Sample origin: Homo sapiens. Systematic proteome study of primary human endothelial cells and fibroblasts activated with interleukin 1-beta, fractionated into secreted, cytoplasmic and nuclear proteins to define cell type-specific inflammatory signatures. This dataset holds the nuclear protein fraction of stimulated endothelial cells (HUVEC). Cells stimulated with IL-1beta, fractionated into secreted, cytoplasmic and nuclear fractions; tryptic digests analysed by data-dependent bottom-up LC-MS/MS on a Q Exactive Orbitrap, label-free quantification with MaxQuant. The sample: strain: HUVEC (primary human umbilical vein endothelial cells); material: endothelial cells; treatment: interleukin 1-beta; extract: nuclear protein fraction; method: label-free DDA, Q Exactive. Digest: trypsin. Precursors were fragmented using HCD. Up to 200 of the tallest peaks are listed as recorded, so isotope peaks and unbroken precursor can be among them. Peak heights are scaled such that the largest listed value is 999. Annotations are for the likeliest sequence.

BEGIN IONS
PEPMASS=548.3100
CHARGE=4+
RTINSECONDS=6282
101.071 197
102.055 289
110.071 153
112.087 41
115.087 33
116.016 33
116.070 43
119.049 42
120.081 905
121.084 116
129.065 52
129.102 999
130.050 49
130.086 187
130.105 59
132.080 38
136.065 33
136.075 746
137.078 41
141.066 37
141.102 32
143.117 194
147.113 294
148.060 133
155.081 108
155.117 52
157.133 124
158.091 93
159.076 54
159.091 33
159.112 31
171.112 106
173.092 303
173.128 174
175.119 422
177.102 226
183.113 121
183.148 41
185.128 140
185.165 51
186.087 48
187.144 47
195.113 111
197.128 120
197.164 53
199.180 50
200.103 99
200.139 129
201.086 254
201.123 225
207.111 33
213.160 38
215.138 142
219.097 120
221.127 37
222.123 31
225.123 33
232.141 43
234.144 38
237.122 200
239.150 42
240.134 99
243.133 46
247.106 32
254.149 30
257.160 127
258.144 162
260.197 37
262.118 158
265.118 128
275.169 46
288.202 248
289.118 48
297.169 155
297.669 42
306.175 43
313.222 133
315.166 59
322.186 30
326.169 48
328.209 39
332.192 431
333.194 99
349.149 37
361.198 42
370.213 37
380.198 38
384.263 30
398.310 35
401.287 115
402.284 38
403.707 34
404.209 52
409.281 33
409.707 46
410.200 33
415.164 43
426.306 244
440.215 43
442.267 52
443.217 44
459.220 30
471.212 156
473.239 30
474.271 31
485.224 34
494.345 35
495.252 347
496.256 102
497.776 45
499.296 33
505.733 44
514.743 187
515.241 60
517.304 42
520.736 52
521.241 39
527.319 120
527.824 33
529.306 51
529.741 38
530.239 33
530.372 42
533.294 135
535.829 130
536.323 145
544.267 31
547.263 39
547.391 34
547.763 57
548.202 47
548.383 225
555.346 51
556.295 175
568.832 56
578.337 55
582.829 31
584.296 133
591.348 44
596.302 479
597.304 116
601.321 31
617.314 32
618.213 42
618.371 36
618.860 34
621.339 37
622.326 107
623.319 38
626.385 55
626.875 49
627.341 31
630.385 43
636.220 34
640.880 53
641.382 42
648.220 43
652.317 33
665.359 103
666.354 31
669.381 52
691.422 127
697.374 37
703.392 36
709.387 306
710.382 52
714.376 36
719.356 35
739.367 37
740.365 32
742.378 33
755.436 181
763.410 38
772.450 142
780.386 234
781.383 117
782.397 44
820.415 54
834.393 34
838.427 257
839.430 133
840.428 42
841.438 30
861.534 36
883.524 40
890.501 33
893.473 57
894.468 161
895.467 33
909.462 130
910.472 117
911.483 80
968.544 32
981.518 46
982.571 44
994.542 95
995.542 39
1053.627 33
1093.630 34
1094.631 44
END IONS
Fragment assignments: y(1)+ +K at 147.11, y(2)+ +Q at 275.17, y(3)+ +G at 332.19, y(4)+ +Y at 495.25, y(5)+ +T at 596.30, y(6)+ +I at 709.39, y(7)+ +E at 838.43, y(8)+ +A at 909.46, b(2)+ +KA at 200.14, b(3)+ +L at 313.22, b(4)+ +I at 426.31, b(5)+ +E at 555.35, b(6)+ +A at 626.39, b(7)+ +E at 755.44, b(8)+ +K at 883.52, b(8)++ at 442.27, b(10)+ +VA at 1053.63, b(10)++ at 527.32, b(11)++ +Q at 591.35, b(12)++ +V at 640.88, y(1)-H2O+ at 129.10, y(1)-NH3+ at 130.09, y(2)-H2O+ at 257.16, y(2)-NH3+ at 258.14, y(3)-NH3+ at 315.17, y(7)-H2O+ at 820.42, b(2)-NH3+ at 183.11, b(4)-NH3+ at 409.28, b(11)-NH3++ at 582.83, a(4)+ at 398.31, internal-YGQ at 349.15, immonium Q at 101.07, immonium E at 102.06, immonium Y at 136.08, y(1)-H2O+ isotope at 130.11, immonium Y isotope at 137.08, y(3)+ isotope at 333.19, y(4)+ isotope at 496.26, b(10)++ isotope at 527.82, y(5)+ isotope at 597.30, b(12)++ isotope at 641.38, y(7)+ isotope at 839.43, y(7)+ 2nd isotope at 840.43, y(7)+ 3rd isotope at 841.44, y(8)+ isotope at 910.47, y(8)+ 2nd isotope at 911.48
Candidate: KALIEAEKVAQVAEITYGQK as its M+1 isotope
Confidence: very likely, 90%
Modifications: none | Molecular formula: C98H165N25O31 | Monoisotopic mass: 2188.2103 Da | Explained intensity: 38% | Protein match: Erlin-2 (ERLIN2, O94905) | Position in protein: 213-232 | Species: Homo sapiens | Observed mass: 2189.211 Da (M+1 peak)